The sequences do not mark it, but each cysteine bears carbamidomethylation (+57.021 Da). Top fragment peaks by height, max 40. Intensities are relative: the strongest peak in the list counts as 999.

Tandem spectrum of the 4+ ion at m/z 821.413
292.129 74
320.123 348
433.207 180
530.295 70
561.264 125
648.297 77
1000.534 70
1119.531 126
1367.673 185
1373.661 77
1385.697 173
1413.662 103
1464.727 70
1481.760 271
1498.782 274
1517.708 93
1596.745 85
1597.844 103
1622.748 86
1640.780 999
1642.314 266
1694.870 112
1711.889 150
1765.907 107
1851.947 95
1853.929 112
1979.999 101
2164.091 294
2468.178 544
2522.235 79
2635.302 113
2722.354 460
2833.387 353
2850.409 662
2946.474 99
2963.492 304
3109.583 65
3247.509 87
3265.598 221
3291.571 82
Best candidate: N[Ammonia-loss]GFIQSLKDDPSQSANVLGEAQKLNDSQAPK
Estimated probability: 20%
Other candidates: NGFIQ[Ammonia-loss]SLKDDPSQSANVLGEAQKLNDSQAPK 10%; something unlisted 70%
The peaks do not settle the modification site.
Ion assignments under the best match:
292.129 74 unassigned
320.123 348 unassigned
433.207 180 unassigned
530.295 70 y5
561.264 125 unassigned
648.297 77 unassigned
1000.534 70 y9
1119.531 126 unassigned
1367.673 185 y13-H2O
1373.661 77 unassigned
1385.697 173 y13
1413.662 103 b13
1464.727 70 unassigned
1481.760 271 y14-NH3
1498.782 274 y14
1517.708 93 unassigned
1596.745 85 unassigned
1597.844 103 y15
1622.748 86 unassigned
1640.780 999 unassigned
1642.314 266 unassigned
1694.870 112 y16-NH3
1711.889 150 y16
1765.907 107 y17-NH3
1851.947 95 y18-H2O
1853.929 112 unassigned
1979.999 101 y19-H2O
2164.091 294 y21-H2O
2468.178 544 unassigned
2522.235 79 y24-H2O
2635.302 113 y25-H2O
2722.354 460 y26-H2O
2833.387 353 unassigned
2850.409 662 y27-H2O
2946.474 99 unassigned
2963.492 304 y28-H2O
3109.583 65 unassigned
3247.509 87 unassigned
3265.598 221 unassigned
3291.571 82 unassigned

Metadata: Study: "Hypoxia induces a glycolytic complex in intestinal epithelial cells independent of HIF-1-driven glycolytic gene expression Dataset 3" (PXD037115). Sample source (organism): Homo sapiens. The sample: strain: Caco-2; material: cells. Peptides were produced with trypsin as the protease. These spectra were measured on Q Exactive. Multiply charged fragments may be listed at their singly charged m/z, since the data were charge-deconvoluted.